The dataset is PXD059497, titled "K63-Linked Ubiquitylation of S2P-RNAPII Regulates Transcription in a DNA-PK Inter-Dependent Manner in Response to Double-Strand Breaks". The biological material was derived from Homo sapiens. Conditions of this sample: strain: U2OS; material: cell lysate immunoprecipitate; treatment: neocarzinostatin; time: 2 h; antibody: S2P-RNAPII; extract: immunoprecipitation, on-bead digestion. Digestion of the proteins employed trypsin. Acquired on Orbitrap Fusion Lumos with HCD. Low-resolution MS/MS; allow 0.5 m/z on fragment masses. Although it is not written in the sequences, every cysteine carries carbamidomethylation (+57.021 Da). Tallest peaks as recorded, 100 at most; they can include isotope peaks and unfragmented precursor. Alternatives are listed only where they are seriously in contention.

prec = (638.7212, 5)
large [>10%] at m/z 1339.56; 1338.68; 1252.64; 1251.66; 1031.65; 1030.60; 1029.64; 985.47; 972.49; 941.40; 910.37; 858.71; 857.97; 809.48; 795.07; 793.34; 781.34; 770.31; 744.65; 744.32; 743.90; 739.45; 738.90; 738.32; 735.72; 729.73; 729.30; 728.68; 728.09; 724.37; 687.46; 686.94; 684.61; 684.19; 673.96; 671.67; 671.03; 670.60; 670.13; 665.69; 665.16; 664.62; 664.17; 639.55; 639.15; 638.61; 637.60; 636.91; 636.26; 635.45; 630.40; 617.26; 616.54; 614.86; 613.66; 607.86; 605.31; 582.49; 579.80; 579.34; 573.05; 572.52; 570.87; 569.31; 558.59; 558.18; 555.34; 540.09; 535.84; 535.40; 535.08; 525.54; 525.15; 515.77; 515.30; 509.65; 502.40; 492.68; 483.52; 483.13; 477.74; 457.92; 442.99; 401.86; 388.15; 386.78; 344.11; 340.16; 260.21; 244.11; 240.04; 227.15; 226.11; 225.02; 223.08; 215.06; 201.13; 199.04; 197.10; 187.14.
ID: HSYFEKPKVDDEPMDVDKGPGSTKELIK (98%)
Modifications: none
Precursor error: -0.1 ppm
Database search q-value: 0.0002
Protein match: Protein Red (IK, Q13123)
Residues whose order the peaks leave open: H1-S2, K6-D10, D15-K18, P20-T23, E25-L26, I27-K28
Labelled peaks: 225.02 = b2, 743.90 = y14^2+, 738.32 = b12^2+, 1029.64 = y10, 664.17 = b5, 572.52 = y16^3+, 673.96 = b11^2+, 260.21 = y2, 809.48 = y15^2+, 388.15 = b3, 857.97 = y16^2+, 972.49 = y9, 197.10 = a2, 616.54 = b10^2+, 630.40 = y5, 535.40 = b4, 502.40 = y4